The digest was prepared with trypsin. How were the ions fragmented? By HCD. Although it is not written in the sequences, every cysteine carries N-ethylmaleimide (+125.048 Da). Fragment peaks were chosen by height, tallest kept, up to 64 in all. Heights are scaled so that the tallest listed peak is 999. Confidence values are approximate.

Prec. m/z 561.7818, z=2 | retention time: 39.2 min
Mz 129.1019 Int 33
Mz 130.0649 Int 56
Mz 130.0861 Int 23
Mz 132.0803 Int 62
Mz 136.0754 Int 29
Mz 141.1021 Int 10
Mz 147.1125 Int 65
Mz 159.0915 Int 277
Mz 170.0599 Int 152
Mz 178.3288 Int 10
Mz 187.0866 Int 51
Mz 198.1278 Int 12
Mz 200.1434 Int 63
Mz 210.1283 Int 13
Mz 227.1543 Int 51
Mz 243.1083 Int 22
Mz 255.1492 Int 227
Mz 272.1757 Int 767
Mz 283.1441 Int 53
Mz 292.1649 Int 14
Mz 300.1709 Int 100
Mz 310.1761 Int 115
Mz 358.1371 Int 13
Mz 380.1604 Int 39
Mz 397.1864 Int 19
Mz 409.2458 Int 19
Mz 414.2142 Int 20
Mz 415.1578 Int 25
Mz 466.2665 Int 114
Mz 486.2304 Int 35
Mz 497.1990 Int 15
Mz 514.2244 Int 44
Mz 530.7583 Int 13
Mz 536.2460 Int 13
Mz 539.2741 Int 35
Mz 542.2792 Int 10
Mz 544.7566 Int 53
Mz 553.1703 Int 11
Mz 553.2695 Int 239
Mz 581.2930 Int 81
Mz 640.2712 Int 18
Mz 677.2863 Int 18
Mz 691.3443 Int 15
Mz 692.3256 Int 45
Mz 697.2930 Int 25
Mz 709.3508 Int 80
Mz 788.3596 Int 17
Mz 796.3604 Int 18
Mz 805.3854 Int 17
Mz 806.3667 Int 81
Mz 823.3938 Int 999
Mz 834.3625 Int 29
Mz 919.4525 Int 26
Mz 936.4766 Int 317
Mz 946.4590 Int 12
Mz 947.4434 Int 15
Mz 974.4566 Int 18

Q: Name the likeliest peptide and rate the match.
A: WINQDGVYK, probability 0.99

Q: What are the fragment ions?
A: 147.1125 -> y1, 310.1761 -> y2, 409.2458 -> y3, 466.2665 -> y4, 581.2930 -> y5, 709.3508 -> y6, 823.3938 -> y7, 936.4766 -> y8, 300.1709 -> b2, 414.2142 -> b3, 129.1019 -> y1-H2O, 130.0861 -> y1-NH3, 292.1649 -> y2-H2O, 691.3443 -> y6-H2O, 692.3256 -> y6-NH3, 805.3854 -> y7-H2O, 806.3667 -> y7-NH3, 919.4525 -> y8-NH3, 397.1864 -> b3-NH3, 640.2712 -> b5-NH3, 697.2930 -> b6-NH3, 796.3604 -> b7-NH3, 272.1757 -> a2, 553.2695 -> precursor-NH3²⁺, 243.1083 -> NQ internal, 358.1371 -> NQD internal, 415.1578 -> NQDG internal, 136.0754 -> Imm-Y, 159.0915 -> Imm-W

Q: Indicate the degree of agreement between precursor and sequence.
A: The expected m/z is 561.7826, making the error -1.3 ppm.

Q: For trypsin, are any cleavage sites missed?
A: There are none.